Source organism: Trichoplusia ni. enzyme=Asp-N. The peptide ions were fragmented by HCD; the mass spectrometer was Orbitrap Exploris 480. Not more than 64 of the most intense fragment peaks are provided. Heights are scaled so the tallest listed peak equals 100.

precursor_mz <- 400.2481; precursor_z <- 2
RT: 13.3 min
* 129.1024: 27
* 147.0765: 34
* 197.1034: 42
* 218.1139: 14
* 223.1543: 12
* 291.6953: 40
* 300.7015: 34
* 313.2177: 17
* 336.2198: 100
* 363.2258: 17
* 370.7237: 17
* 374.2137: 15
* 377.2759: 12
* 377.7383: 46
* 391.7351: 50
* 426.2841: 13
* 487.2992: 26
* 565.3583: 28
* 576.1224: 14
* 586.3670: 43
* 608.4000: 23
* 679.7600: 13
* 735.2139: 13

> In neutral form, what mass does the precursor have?
798.482 Da, from (m/z − 1.00728) × 2.

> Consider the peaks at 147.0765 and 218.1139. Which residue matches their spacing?
For a gap of 71.0374, the match is alanine (A), with residue mass 71.0371.

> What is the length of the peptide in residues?
It contains 7 residues.

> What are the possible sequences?
GRVIRAQ
Match confidence: 99%
Other contenders: none

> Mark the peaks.
147.0765 y(1), 197.1034 b(2)-NH3, 218.1139 y(2), 291.6953 b(5)²⁺, 363.2258 y(6)-NH3²⁺, 374.2137 y(3), 391.7351 parent-NH3²⁺, 426.2841 b(4), 487.2992 y(4), 565.3583 b(5)-NH3, 586.3670 y(5)

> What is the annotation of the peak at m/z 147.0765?
Peak at m/z 147.0765, assigned y(1): the last residue (Q), charge 1+.